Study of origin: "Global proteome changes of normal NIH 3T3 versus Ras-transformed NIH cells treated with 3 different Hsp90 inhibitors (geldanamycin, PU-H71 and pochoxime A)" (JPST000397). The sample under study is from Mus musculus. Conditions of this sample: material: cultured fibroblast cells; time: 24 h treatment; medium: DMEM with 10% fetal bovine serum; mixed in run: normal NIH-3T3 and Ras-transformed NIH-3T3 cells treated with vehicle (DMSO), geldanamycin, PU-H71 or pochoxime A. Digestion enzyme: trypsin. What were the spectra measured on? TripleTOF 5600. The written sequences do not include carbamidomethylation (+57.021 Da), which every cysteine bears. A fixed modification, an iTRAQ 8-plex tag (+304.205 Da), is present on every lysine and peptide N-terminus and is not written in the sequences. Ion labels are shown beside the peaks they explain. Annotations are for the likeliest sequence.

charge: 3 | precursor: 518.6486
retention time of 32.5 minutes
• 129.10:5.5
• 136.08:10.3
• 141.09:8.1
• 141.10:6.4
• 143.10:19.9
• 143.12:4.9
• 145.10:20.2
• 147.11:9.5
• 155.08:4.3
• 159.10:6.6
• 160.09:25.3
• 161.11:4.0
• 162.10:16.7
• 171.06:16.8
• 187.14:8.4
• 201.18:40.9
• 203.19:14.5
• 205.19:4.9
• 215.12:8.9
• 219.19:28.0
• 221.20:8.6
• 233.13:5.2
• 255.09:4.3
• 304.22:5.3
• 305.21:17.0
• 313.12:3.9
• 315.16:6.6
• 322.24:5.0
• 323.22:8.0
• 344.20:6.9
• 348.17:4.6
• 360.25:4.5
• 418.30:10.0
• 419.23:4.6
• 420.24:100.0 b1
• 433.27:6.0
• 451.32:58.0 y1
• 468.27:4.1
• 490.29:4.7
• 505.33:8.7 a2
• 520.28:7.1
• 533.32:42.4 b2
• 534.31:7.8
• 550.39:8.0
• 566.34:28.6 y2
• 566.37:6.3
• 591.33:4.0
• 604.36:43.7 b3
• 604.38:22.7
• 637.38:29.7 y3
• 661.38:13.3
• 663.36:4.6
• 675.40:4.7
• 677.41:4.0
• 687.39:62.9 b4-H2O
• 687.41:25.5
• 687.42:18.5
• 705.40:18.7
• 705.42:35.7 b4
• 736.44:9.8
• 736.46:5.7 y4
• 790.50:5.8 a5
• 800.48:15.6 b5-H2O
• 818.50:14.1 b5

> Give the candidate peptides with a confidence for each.
  DIATIVADK 99%

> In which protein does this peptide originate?
Ribosome maturation protein SBDS (Sbds, P70122), residues 110 to 118.

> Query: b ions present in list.
b1, b2, b3, b4 and b5.